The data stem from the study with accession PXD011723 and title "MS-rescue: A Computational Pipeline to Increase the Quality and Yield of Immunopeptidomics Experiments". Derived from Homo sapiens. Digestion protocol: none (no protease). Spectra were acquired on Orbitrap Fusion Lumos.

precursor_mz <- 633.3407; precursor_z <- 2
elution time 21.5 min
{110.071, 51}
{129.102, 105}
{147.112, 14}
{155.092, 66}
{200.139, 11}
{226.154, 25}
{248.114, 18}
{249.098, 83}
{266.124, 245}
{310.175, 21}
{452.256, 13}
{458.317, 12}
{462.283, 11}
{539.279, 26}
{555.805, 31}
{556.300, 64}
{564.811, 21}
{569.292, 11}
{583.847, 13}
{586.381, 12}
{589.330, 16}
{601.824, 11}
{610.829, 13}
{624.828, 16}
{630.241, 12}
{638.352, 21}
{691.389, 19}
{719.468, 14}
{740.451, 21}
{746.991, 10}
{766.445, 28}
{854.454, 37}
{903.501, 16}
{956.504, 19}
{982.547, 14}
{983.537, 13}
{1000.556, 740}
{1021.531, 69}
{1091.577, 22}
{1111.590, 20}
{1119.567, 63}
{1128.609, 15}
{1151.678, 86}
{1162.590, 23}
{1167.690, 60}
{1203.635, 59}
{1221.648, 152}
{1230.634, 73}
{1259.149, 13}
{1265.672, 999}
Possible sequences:
  HQPHKVTQYK, probability 99%
PTMs: none
Theoretical neutral mass: 1264.6677 Da
Precursor mass error: -0.6 ppm
Bond coverage: 8 of 9
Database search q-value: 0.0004
Order not fixed by the main ion series: T7-Q8
Fragment ions: 147.11: y1 | 310.18: y2 | 539.28: y4 | 638.35: y5 | 766.45: y6 | 903.50: y7 | 452.26: y7^2+ | 1000.56: y8 | 1128.61: y9 | 564.81: y9^2+ | 266.12: b2 | 956.50: b8 | 1119.57: b9 | 129.10: y1-H2O | 982.55: y8-H2O | 983.54: y8-NH3 | 1111.59: y9-NH3 | 555.81: y9-H2O^2+ | 556.30: y9-NH3^2+ | 248.11: b2-H2O | 249.10: b2-NH3 | 1091.58: a9 | 624.83: precursor-NH3^2+ | 1265.67: precursor | 462.28: PHKV internal | 691.39: PHKVTQ internal | 110.07: immonium H